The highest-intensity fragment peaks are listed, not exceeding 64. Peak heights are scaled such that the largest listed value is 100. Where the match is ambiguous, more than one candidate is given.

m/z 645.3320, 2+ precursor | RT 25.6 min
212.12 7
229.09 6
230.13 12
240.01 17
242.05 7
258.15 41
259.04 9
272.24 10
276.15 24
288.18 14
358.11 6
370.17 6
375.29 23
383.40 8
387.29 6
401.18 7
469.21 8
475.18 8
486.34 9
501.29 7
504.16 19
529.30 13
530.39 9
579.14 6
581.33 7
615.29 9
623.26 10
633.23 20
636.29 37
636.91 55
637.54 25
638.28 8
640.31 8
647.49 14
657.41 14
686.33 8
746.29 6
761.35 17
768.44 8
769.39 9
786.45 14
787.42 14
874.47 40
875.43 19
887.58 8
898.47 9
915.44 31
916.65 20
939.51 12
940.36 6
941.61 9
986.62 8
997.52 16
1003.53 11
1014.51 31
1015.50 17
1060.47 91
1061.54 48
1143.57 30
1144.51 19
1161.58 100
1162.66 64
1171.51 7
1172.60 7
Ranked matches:
- KTGELQEEVEK, near certain, 99%
Chemical formula: C54H92N14O22
Calculated monoisotopic mass: 1288.6511 Da
Mass error: -1.3 ppm
Intensity explained: 69%
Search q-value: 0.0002
Cleavage: one end was not made by the enzyme
Order taken from the database: none
Fragment ions:
  212.12 b(2)-18
  230.13 b(2)
  258.15 y(2)-18
  276.15 y(2)
  358.11 y(3)-17
  375.29 y(3)
  486.34 y(4)-18
  501.29 a(5)
  504.16 y(4)
  529.30 b(5)
  581.33 y(10)^2+
  615.29 y(5)-18
  633.23 y(5)
  636.29 precursor-18^2+
  640.31 b(6)-17
  657.41 b(6)
  761.35 y(6)
  768.44 b(7)-18
  769.39 b(7)-17
  786.45 b(7)
  874.47 y(7)
  875.43 y(7) M+1
  898.47 b(8)-17
  915.44 b(8)
  997.52 b(9)-17
  1003.53 y(8)
  1014.51 b(9)
  1015.50 b(9) M+1
  1060.47 y(9)
  1061.54 y(9) M+1
  1143.57 b(10)
  1161.58 y(10)
  1162.66 y(10) M+1

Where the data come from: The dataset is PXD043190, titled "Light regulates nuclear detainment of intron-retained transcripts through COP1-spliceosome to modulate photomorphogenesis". The sample analysed here came from Arabidopsis thaliana. Recorded for this sample: genotype: DCS6 overexpression (YFP tag); treatment: immunoprecipitation bait DCS6 (YFP tag). The peptides come from proteins digested with trypsin. The peptide ions were fragmented by HCD; the mass spectrometer was Orbitrap Fusion. Fragment masses are of low resolution, good to about 0.5 m/z.